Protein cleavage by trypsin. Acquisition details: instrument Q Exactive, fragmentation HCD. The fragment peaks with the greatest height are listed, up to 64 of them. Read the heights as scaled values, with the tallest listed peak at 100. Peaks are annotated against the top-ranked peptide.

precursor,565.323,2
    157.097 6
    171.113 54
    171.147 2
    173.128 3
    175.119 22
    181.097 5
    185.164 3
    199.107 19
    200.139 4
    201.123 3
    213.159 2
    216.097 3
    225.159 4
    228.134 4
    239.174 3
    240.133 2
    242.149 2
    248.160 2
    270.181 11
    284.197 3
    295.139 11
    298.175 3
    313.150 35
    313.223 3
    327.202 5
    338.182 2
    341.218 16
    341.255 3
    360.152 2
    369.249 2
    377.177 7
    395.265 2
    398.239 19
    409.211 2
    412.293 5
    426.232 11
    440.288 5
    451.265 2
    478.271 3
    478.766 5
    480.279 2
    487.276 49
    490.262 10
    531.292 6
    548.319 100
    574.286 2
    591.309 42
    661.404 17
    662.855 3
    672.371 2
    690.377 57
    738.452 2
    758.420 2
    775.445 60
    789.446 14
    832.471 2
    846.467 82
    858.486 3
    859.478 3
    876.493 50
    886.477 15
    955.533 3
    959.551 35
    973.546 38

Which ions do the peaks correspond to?
y1 at 175.119, y2 at 338.182, y3 at 451.265, y4 at 548.319, y5 at 661.404, y6 at 775.445, y7 at 876.493, y8 at 973.546, y8++ at 487.276, b2 at 157.097, b9 at 955.533, y4-NH3 at 531.292, y6-NH3 at 758.420, y7-H2O at 858.486, y8-H2O++ at 478.271, y8-NH3++ at 478.766, int PT-CO at 171.113, int PT-H2O at 181.097, int PT at 199.107, int NI-CO at 200.139, int TN at 216.097, int NI at 228.134, int PTN-H2O at 295.139, int VPT at 298.175, int PTN at 313.150, int PTNI at 426.232

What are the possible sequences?
GVPTNIPLYR
Confidence: 0.99
Alternative assignments: none close

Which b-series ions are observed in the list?
b2 and b9.

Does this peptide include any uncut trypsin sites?
No missed sites.